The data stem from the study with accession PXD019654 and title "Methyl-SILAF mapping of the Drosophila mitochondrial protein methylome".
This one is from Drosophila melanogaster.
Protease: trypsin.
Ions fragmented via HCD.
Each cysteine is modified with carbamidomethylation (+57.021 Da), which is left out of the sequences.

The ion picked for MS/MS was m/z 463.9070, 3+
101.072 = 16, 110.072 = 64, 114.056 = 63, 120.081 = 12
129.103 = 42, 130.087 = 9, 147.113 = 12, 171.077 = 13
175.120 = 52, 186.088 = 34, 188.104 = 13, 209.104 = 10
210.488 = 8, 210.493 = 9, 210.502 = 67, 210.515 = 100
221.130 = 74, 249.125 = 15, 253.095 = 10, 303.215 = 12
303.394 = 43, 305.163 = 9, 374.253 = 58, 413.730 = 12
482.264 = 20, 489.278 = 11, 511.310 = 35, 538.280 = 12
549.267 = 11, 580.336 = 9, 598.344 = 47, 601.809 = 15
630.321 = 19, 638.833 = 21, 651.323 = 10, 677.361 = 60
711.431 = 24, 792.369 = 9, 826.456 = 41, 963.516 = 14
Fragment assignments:
y1 +R	175.120
y2 +K	303.215
y3 +A	374.253
y4 +H	511.310
y5 +S	598.344
y6 +I	711.431
y7 +D	826.456
y7 2+	413.730
y8 +H	963.516
y8 2+	482.264
y11 2+ +GQQ	638.833
b1 +[Acetyl]-A	114.056
b2 +G	171.077
b7	792.369
y5-H2O	580.336
y10-NH3 2+	601.809
y11-NH3 2+	630.321
internal-GQ	186.088
internal-HA	209.104
internal-HD	253.095
immonium Q	101.072
immonium H	110.072
Potential peptides: {"[Acetyl]-AGQQHDISHAKR": "99%"}
Calculated monoisotopic mass: 1388.6909 Da | Mass error: +5.9 ppm | Cleavages seen: 10 of 11 | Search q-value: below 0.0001 | Protein: Mitochondrial 2-oxodicarboxylate carrier (Dmel\CG5254, Q9V3T2) | Measured neutral mass: 1388.699 Da | Order taken from the database: none